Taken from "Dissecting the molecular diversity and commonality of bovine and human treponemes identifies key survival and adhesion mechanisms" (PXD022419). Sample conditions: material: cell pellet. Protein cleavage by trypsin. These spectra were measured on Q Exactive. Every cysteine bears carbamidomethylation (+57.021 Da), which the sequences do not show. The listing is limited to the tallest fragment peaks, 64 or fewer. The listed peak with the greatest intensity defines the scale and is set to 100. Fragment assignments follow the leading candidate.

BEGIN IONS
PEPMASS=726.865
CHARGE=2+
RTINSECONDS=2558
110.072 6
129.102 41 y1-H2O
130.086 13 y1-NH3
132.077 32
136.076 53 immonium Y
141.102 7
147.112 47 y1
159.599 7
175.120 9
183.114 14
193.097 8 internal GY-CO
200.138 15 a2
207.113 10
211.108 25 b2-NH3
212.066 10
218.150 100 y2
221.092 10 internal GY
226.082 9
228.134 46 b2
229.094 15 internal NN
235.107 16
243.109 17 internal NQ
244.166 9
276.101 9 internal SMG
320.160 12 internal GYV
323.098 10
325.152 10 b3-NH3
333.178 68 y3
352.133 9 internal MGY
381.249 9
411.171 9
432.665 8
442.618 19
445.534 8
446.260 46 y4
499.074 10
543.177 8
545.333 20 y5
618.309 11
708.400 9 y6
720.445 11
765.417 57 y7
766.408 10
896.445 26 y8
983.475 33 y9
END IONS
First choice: INNQSMGYVIDAK - almost certain, 99%
Elemental formula: C62H101N17O21S
Intensity explained: 74%
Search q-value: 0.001
Observed mass: 1451.715 Da
Specificity: one end was not made by the enzyme